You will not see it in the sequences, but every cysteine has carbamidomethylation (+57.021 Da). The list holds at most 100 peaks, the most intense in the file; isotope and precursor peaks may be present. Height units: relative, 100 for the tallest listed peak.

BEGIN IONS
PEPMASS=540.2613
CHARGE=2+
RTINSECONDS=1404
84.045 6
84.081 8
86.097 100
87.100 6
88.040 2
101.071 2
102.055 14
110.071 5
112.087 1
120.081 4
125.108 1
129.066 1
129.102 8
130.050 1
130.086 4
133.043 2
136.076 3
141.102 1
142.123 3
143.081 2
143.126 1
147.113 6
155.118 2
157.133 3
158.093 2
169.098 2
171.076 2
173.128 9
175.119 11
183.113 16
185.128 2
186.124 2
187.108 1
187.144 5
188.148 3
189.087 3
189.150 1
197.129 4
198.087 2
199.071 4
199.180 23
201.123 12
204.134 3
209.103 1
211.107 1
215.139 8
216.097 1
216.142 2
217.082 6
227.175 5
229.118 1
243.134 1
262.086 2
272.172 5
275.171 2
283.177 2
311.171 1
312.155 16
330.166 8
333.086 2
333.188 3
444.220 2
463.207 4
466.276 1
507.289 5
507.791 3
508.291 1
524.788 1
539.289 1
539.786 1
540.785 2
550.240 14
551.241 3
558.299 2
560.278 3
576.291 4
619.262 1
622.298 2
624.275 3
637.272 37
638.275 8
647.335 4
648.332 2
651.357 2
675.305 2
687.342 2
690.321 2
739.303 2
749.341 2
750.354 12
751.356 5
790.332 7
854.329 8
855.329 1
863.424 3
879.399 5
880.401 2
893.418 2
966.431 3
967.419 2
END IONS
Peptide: LSEISGCSAR
Est. probability: 0.99
Modified residues: only the fixed ones
Theoretical neutral mass: 1078.5077 Da
Error: +0.3 ppm
Fragment assignments:
84.045 immonium E-H2O
86.097 immonium L/I
87.100 immonium L/I iso1
102.055 immonium E
112.087 immonium R-NH3
133.043 immonium C(cam)
158.093 y1-NH3
173.128 a2
175.119 y1
183.113 b2-H2O
189.087 int SE-CO
199.071 int SE-H2O
201.123 b2
215.139 int EI-CO
216.142 int EI-CO iso1
217.082 int SE
243.134 int EI
312.155 b3-H2O
330.166 b3
333.188 y3
550.240 y5
551.241 y5 iso1
619.262 y6-H2O
637.272 y6
638.275 y6 iso1
750.354 y7
751.356 y7 iso1
879.399 y8
880.401 y8 iso1
966.431 y9

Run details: The biological material was derived from Sparus aurata. The sample: material: liver; trial: net handling; time: 45 days. The peptides result from digestion with trypsin. Acquisition was done on Q Exactive.